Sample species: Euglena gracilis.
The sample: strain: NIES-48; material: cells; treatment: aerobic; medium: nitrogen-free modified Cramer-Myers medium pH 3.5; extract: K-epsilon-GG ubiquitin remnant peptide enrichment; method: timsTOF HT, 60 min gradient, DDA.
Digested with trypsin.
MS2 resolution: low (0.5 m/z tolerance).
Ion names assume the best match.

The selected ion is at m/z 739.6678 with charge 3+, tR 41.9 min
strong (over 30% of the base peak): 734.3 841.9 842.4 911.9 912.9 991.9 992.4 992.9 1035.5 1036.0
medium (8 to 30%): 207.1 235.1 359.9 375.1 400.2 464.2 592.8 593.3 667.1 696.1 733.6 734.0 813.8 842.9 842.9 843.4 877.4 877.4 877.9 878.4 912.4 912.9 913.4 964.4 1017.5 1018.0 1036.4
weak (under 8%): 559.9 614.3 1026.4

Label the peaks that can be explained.
592.8 = y8++, 813.8 = y11++, 841.9 = y12++, 912.9 = y14++, 991.9 = y16++, 1035.5 = y17++, 235.1 = b2, 1026.4 = y17-H2O++, 375.1 = b4-H2O, 207.1 = a2, 464.2 = y3 or b5, 877.4 = y13++ or b15++

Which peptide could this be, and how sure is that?
FSGTAAGYYDNRYWTMWK
Confidence: 99%
Alternatives: none found

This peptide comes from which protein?
Ribulose bisphosphate carboxylase small subunit, chloroplastic (RBCS, P16881), residues 194 to 211.

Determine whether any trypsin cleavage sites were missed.
1, C-terminal to R12.

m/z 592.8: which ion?
m/z 592.8 is identified as y8++, representing the last 8 residues (NRYWTMWK), charge 2+.